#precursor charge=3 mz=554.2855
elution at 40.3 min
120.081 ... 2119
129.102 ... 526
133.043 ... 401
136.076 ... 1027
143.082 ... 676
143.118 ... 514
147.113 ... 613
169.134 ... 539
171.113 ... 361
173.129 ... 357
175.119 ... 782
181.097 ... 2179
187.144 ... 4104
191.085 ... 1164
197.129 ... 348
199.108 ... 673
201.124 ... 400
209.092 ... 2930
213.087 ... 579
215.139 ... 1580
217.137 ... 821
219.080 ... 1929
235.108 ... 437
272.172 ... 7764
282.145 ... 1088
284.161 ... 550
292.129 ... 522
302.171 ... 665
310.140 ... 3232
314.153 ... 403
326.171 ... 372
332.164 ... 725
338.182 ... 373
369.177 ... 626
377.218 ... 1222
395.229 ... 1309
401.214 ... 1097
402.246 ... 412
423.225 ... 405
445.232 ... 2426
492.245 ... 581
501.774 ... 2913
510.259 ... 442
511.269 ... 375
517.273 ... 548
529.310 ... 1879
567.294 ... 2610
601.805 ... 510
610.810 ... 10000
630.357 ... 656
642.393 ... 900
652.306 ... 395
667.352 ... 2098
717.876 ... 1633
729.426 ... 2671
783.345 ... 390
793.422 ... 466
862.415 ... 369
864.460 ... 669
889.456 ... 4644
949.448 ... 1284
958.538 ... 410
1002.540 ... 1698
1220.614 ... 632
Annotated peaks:
immonium C(cam): 133.04
internal LS-CO: 173.13
y1: 175.12
internal TL-CO: 187.14
internal SM-CO: 191.09
internal TL-H2O: 197.13
a2: 199.11
internal LS: 201.12
b2-H2O: 209.09
internal TL: 215.14
internal SM: 219.08
y2: 272.17
internal TLS-H2O: 284.16
internal TLS: 302.17
b3-H2O: 310.14
internal LSM-H2O: 314.15
internal LSM: 332.16
y3: 401.21
b4-H2O: 423.23
y7^2+: 445.23
y8^2+: 501.77
b5-H2O: 510.26
y13^3+: 511.27
y4: 529.31
y9^2+: 567.29
y10-H2O^2+: 601.81
y10^2+: 610.81
y5: 642.39
y11^2+: 667.35
y12^2+: 717.88
y6: 729.43
y7: 889.46
y8: 1002.54
y10: 1220.61
Call: EPTLSMIC(+57.02)SIKEPR (prob. 99%)
Elemental formula: C70H121N19O23S2; Monoisotopic mass: 1659.8324 Da; Precursor error: +1.4 ppm; Share of listed intensity explained: 75%; Protein's organism: Synechocystis sp.; Neutral mass: 1659.835 Da

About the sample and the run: Material from Synechocystis sp. PCC 6803 substr. GT-I was analysed. Recorded for this sample: strain: PCC 6803 substrain GT-I; material: cells; medium: BG-11; setting: turbidostat photobioreactor, artificial day-night light regime, 7% CO2. Digestion of the proteins employed trypsin. Setup: Q Exactive HF, HCD.